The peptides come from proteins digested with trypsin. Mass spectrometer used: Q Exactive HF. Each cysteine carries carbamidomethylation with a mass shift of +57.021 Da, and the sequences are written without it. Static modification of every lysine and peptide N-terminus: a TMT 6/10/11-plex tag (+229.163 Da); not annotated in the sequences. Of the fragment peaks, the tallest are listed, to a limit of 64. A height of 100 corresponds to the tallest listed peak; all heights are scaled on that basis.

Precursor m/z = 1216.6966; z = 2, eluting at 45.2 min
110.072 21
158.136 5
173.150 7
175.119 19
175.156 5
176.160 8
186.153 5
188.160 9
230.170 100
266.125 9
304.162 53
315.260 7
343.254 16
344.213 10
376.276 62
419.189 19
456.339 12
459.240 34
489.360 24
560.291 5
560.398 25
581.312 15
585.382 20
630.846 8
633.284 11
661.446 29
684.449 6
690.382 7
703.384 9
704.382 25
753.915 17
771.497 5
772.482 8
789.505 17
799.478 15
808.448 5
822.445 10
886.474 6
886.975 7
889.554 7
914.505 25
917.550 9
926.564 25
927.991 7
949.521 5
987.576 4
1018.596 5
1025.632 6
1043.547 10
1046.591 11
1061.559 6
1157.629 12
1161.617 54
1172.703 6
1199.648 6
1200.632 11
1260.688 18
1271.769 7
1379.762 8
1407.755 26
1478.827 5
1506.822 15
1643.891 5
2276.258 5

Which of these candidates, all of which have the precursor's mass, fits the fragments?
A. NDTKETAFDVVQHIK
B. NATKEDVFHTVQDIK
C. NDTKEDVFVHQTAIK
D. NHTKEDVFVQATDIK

Pick C, NDTKEDVFVHQTAIK. Matched fragment ions of the b and y series: 8 for A, 3 for B, 25 for C and 3 for D.

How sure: very strong
Ions assigned: 376.276 -> y(1) +K, 489.360 -> y(2) +I, 560.398 -> y(3) +A, 661.446 -> y(4) +T, 789.505 -> y(5) +Q, 926.564 -> y(6) +H, 1025.632 -> y(7) +V, 1172.703 -> y(8) +F, 1271.769 -> y(9) +V, 987.576 -> y(13)^2, 344.213 -> b(1) +N, 459.240 -> b(2) +D, 560.291 -> b(3) +T, 917.550 -> b(4) +K, 1046.591 -> b(5) +E, 1161.617 -> b(6) +D, 1260.688 -> b(7) +V, 630.846 -> b(7)^2, 1407.755 -> b(8) +F, 704.382 -> b(8)^2, 1506.822 -> b(9) +V, 753.915 -> b(9)^2, 1643.891 -> b(10) +H, 822.445 -> b(10)^2, 886.474 -> b(11)^2 +Q, 771.497 -> y(5)-H2O, 772.482 -> y(5)-NH3, 927.991 -> b(12)-H2O^2, 889.554 -> a(4), 1018.596 -> a(5), 1379.762 -> a(8), 1478.827 -> a(9), 266.125 -> int(HQ), 703.384 -> int(DTKE), 110.072 -> immonium H, 230.170 -> tag ion, 886.975 -> b(11)^2 iso1